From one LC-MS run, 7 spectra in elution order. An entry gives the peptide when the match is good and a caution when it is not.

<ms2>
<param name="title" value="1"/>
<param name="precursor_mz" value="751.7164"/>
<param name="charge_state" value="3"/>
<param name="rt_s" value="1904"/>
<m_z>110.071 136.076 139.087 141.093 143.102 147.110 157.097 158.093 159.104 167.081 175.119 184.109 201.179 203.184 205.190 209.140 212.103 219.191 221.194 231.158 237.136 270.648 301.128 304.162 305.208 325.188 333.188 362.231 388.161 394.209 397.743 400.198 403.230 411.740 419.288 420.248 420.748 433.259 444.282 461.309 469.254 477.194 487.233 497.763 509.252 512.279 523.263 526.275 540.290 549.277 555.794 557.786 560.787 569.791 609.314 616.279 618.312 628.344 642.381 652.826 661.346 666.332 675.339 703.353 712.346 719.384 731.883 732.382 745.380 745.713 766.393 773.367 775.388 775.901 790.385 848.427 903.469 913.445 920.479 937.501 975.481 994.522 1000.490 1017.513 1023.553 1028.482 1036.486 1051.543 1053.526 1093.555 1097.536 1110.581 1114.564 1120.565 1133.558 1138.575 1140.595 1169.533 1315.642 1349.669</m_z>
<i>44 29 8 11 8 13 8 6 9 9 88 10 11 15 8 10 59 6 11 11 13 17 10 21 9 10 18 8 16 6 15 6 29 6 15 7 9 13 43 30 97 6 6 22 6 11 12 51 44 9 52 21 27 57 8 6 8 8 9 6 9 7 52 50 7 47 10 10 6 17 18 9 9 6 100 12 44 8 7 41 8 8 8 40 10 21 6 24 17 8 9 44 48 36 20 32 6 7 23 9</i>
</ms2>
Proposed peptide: (itraq8)-RPTYDGGSPNLSYHVER selected as M+1
Chance of being right: 99%
Next best: none
Cleavages seen: 14 of 16
Fragment matches:
110.071,Imm-H
136.076,Imm-Y
158.093,y1-NH3+
175.119,y1+
184.109,internal PN-CO
209.140,internal HV-CO
212.103,internal PN
231.158,b1++
237.136,internal HV
270.648,y4++
301.128,internal YH
304.162,y2+
325.188,internal PNL
388.161,internal SYH
400.198,internal YHV
403.230,y3+
411.740,b4++
461.309,b1+
469.254,b5++
477.194,internal PTYD
497.763,b6++
509.252,y8++
523.263,y4-NH3+
526.275,b7++
540.290,y4+
549.277,y9-NH3++
557.786,y9++
560.787,b8-H2O++
569.791,b8++
609.314,b9-H2O++
618.312,b9++
642.381,b3-NH3+
666.332,b10-H2O++
675.339,b10++
703.353,y5+
731.883,b11++
732.382,b11++ isotope
745.380,p-H2O+++
745.713,p-NH3+++
766.393,b12-H2O++
773.367,y6-NH3+
775.388,b12++
790.385,y6+
848.427,b13-NH3++
903.469,y7+
920.479,b5-NH3+
937.501,b5+
994.522,b6+
1000.490,y8-NH3+
1017.513,y8+
1023.553,a7+
1051.543,b7+
1097.536,y9-NH3+
1110.581,a8+
1114.564,y9+
1120.565,b8-H2O+
1138.575,b8+
1315.642,y12+
1349.669,b10+

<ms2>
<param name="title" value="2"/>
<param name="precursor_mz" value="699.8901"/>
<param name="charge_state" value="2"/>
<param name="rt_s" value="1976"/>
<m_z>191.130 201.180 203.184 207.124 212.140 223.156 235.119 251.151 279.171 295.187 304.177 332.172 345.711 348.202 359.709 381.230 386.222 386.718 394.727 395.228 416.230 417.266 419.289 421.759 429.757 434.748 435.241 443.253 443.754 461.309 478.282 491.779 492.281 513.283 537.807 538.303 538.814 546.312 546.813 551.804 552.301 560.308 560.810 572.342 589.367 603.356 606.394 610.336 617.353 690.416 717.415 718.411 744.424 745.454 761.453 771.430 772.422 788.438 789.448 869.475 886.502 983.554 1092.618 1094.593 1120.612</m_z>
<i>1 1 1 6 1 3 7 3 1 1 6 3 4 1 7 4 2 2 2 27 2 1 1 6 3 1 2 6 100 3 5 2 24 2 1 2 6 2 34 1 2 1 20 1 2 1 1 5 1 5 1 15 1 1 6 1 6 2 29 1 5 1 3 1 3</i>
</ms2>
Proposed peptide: (itraq8)-RQEAPPHIF
Chance of being right: 99%
Next best: none
Cleavages seen: 8 of 8
Fragment matches:
207.124,internal PH-CO
223.156,internal HI-CO
235.119,internal PH
251.151,internal HI
279.171,y2+
332.172,internal PPH
348.202,internal PHI
386.222,b4-H2O++
386.718,b4-NH3++
395.228,b4++
416.230,y3+
434.748,b5-H2O++
435.241,b5-NH3++
443.754,b5++
461.309,b1+
492.281,b6++
513.283,y4+
551.804,b7-H2O++
552.301,b7-NH3++
560.810,b7++
572.342,b2-NH3+
589.367,b2+
610.336,y5+
617.353,b8++
690.416,a3+
718.411,b3+
761.453,a4+
771.430,b4-H2O+
772.422,b4-NH3+
789.448,b4+
869.475,b5-NH3+
886.502,b5+
983.554,b6+
1092.618,a7+
1120.612,b7+

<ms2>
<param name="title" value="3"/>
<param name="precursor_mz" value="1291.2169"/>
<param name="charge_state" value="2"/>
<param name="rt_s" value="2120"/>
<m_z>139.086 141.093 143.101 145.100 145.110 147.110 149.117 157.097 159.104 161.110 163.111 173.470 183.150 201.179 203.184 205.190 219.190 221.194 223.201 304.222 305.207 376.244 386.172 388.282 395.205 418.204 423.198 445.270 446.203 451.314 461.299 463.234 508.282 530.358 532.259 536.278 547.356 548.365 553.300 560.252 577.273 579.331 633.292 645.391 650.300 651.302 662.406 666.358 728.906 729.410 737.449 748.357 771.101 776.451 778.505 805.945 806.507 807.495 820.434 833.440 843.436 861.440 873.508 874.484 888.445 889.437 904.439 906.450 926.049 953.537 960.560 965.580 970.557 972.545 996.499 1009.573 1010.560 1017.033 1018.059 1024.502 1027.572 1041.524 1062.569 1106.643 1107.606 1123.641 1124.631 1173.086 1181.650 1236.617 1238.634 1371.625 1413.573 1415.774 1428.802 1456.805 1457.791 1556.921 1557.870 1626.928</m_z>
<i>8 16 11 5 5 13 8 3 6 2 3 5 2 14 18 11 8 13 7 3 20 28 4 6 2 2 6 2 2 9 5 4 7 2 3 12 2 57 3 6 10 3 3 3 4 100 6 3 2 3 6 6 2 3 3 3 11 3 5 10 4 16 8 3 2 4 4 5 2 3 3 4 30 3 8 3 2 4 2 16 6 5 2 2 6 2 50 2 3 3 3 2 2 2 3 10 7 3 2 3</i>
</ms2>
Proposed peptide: (itraq8)-AC(cam)DPIYK(itraq8)PGPPNNPK(itraq8) selected as M+1
Chance of being right: 99%
Next best: none
Cleavages seen: 14 of 14
Fragment matches:
376.244,b1+
423.198,internal PPNN
451.314,y1+
508.282,a2+
530.358,y2-H2O+
536.278,b2+
548.365,y2+
577.273,internal PGPPNN
633.292,b3-H2O+
645.391,y3-NH3+
651.302,b3+
662.406,y3+
728.906,b7++
729.410,b7++ isotope
748.357,b4+
776.451,y4+
805.945,b9++
806.507,internal PIYK(itraq8)
833.440,a5+
843.436,b5-H2O+
861.440,b5+
873.508,y5+
953.537,y6-NH3+
965.580,y12++
970.557,y6+
1010.560,y7-NH3+
1017.033,b13++
1024.502,b6+
1027.572,y7+
1107.606,y8-NH3+
1124.631,y8+
1428.802,a7+
1456.805,b7+
1556.921,y9+

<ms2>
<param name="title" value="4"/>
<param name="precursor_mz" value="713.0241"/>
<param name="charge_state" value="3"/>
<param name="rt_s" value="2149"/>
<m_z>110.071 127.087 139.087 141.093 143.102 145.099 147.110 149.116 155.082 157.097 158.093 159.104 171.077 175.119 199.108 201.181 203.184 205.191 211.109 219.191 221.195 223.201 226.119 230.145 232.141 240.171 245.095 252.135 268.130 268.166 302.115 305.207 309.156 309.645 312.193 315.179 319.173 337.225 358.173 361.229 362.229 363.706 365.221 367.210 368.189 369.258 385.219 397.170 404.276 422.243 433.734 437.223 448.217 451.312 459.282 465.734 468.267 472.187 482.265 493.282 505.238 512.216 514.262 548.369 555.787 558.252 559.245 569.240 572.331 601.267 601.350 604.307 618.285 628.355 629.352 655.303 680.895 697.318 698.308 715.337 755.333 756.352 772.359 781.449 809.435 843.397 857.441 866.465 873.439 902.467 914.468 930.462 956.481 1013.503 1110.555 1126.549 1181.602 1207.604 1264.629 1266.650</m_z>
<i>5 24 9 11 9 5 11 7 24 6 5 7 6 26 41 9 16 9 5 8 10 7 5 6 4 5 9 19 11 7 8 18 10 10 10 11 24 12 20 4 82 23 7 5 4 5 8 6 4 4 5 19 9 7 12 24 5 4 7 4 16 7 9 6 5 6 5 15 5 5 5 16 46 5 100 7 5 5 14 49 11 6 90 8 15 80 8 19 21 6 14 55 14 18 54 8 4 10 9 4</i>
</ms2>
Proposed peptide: (itraq8)-GPP(ox)GPM(ox)GPPGLAGPP(ox)GESGR
Chance of being right: 80%
Next best: (itraq8)-GPP(ox)GP(ox)MGPPGLAGPP(ox)GESGR (10%)
From protein: Alpha1 chain of type I collagen (COL1A1, A0A1S7J210)
Organism: Sus scrofa
Fragment matches (best match):
127.087,internal GP-CO
155.082,internal GP
158.093,y1-NH3+
171.077,internal P(ox)G
175.119,y1+
211.109,internal PP(ox)
226.119,internal AGP
232.141,y2+
245.095,internal PM(ox)
252.135,internal GPP
268.130,internal PP(ox)G
268.166,internal PGL
302.115,internal GPM(ox)
309.156,internal GPPG
309.645,y6++
319.173,y3+
358.173,y7++
362.229,b1+
365.221,internal PPGL
397.170,internal PP(ox)GE
448.217,y4+
459.282,b2+
472.187,internal P(ox)GPM(ox)G
505.238,y5+
512.216,internal PP(ox)GPM(ox)
555.787,y12++
569.240,internal PP(ox)GPM(ox)G
572.331,b3+
604.307,y13++
618.285,y6+
629.352,b4+
697.318,y7-H2O+
698.308,y7-NH3+
715.337,y7+
755.333,y8-NH3+
772.359,y8+
843.397,y9+
866.465,b7-CH4SO+
873.439,b6+
902.467,a7+
930.462,b7+
956.481,y10+
1013.503,y11+
1110.555,y12+
1181.602,b10+
1207.604,y13+
1264.629,y14+

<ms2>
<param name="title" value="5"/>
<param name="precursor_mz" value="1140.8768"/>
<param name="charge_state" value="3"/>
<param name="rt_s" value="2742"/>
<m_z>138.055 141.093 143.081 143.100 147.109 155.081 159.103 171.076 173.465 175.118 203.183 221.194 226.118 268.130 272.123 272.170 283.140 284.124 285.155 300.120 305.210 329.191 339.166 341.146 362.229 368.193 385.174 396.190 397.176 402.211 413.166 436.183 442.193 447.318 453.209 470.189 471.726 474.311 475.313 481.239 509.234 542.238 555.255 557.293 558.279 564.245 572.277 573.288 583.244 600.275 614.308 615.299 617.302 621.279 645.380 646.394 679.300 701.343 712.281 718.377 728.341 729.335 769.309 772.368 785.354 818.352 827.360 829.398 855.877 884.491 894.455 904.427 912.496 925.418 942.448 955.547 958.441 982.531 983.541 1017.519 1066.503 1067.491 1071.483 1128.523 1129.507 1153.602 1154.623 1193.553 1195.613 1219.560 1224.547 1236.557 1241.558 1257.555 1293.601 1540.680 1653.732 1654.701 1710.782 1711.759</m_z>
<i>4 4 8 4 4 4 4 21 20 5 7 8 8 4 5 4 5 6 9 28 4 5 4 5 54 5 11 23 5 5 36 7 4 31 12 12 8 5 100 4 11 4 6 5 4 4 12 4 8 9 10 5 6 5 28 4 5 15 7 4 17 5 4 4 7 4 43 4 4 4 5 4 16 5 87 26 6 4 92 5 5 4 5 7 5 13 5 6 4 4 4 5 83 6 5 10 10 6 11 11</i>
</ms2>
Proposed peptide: (itraq8)-GLP(ox)GP(ox)PGAP(ox)GPQGFQGP(ox)P(ox)GEP(ox)GEP(ox)GASGPMGPR
Chance of being right: 75%
Next best: none
Fragment matches:
143.081,internal P(ox)G-CO
155.081,internal PG
171.076,internal P(ox)G
175.118,y1+
226.118,internal PQ
268.130,internal GP(ox)P
272.170,y2+
283.140,internal GPQ
284.124,internal P(ox)GP(ox)
300.120,internal P(ox)GE
305.210,cleaved tag
329.191,y3+
339.166,internal P(ox)PGA
341.146,internal GP(ox)P(ox)G
362.229,b1+
396.190,internal P(ox)GPQ
413.166,internal P(ox)P(ox)GE
447.318,a2+
453.209,internal P(ox)GPQG
470.189,internal P(ox)GEP(ox)G
471.726,y10++
475.313,b2+
509.234,internal P(ox)GP(ox)PGA
557.293,y5+
600.275,internal P(ox)GPQGF
614.308,y6+
621.279,y13++
645.380,b4+
701.343,y7+
772.368,y8+
818.352,y17-H2O++
827.360,y17++
829.398,y9+
855.877,y18++
912.496,b7+
925.418,y10-NH3+
942.448,y10+
955.547,a8+
983.541,b8+
1071.483,y11+
1128.523,y12+
1153.602,b10+
1219.560,y25++
1224.547,y13-NH3+
1241.558,y13+
1540.680,y16+
1653.732,y17+

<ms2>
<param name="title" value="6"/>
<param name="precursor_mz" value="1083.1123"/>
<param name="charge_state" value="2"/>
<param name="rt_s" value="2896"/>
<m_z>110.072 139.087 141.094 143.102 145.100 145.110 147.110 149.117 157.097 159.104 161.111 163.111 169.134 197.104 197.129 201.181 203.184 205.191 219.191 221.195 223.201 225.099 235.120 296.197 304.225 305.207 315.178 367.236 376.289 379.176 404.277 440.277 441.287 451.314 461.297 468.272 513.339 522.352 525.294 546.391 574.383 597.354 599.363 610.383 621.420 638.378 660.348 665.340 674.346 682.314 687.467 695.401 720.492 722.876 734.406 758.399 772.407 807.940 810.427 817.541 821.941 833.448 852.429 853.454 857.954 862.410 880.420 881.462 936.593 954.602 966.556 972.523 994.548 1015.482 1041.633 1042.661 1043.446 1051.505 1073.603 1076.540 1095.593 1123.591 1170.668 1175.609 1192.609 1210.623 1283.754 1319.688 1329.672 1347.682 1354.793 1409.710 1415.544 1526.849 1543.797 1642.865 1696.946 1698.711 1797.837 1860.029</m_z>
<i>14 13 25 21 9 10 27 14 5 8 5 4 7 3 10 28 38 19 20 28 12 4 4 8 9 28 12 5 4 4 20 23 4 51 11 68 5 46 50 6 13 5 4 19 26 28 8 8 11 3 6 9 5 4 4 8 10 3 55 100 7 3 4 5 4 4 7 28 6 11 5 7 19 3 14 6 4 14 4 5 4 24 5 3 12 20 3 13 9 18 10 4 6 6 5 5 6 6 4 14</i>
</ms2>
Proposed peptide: (itraq8)-YGIGDALESHPVVAK(itraq8) selected as M+1
Chance of being right: 99%
Next best: none
Cleavages seen: 14 of 14
Fragment matches:
110.072,Imm-H
169.134,internal PV-CO
197.104,internal SH-CO
197.129,internal PV
225.099,internal SH
235.120,internal HP
296.197,internal PVV
440.277,a1+
451.314,y1+
468.272,b1+
522.352,y2+
525.294,b2+
610.383,a3+
621.420,y3+
638.378,b3+
665.340,b10-H2O++
674.346,b10++
695.401,b4+
720.492,y4+
722.876,b11++
772.407,b12++
810.427,b5+
817.541,y5+
821.941,b13++
881.462,b6+
954.602,y6+
966.556,a7+
994.548,b7+
1041.633,y7+
1073.603,p-H2O++
1095.593,a8+
1123.591,b8+
1170.668,y8+
1192.609,b9-H2O+
1210.623,b9+
1283.754,y9+
1319.688,a10+
1329.672,b10-H2O+
1347.682,b10+
1354.793,y10+
1526.849,y12+
1543.797,b12+
1642.865,b13+
1696.946,y14+

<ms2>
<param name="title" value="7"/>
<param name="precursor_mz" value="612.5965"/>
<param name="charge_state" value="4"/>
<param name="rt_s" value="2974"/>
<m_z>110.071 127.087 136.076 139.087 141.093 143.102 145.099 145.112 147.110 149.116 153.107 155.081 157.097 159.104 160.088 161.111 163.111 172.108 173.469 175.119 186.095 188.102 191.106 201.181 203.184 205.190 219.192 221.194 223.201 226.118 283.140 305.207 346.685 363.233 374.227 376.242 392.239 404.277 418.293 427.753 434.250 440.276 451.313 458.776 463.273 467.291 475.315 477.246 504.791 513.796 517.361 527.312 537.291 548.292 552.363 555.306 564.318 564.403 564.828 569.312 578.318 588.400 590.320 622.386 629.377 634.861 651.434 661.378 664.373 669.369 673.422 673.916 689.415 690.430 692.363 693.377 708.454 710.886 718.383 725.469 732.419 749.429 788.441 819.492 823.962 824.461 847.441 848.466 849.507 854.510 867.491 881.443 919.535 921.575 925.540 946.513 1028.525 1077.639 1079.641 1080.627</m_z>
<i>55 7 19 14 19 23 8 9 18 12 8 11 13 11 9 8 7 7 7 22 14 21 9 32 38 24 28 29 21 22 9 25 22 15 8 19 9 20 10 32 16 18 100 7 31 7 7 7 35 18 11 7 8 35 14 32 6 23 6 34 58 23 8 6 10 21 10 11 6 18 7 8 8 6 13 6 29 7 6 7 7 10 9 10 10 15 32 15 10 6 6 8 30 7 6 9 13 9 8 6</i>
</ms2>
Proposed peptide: (itraq8)-VLAHEATELSTGPQGSLK(itraq8) selected as M+1
Chance of being right: 98%
Next best: none
Cleavages seen: 14 of 17
Fragment matches:
110.071,Imm-H
283.140,internal GPQ
363.233,b4++
404.277,b1+
427.753,b5++
451.313,y1+
458.776,y6-NH3++
463.273,b6++
467.291,y6++
504.791,b7-H2O++
513.796,b7++
517.361,b2+
564.403,y2+
569.312,b8-H2O++
578.318,b8++
588.400,b3+
634.861,b9++
651.434,y3+
669.369,b10-H2O++
708.454,y4+
725.469,b4+
819.492,y5-NH3+
854.510,b5+
925.540,b6+

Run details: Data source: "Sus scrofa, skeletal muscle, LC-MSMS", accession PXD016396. The sample was taken from Sus scrofa domesticus. Recorded for this sample: run type: fraction series; strain: Duroc x Landrace x Large White crossbred; material: longissimus dorsi skeletal muscle; multiplexed diets: control (1.31% lysine), lysine deficiency (0.83% lysine), lysine rescue, pooled reference; fraction: 14. Protein digestion was performed with trypsin. Instrument used: Orbitrap Fusion. Fragmentation used: HCD.